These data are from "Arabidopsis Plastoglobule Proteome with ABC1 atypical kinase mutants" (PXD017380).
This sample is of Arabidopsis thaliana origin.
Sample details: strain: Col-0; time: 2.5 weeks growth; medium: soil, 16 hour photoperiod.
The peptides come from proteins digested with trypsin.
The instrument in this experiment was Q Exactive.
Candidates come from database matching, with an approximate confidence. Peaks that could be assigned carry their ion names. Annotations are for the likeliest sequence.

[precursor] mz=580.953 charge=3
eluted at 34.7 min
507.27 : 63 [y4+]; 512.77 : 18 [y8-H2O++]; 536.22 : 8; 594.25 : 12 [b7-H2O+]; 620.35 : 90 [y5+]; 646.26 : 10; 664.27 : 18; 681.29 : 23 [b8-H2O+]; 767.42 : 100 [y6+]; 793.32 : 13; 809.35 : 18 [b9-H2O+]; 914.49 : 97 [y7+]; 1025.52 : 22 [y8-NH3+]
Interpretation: AGPNTNGSQFFIC(cam)TVK
Match probability: 90%
Molecular formula: C76H117N21O24S; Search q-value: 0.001; Measured neutral mass: 1739.837 Da; Peptide ends: one end was not made by the enzyme; Order not shown by the fragments: A1-Q9, C13-K16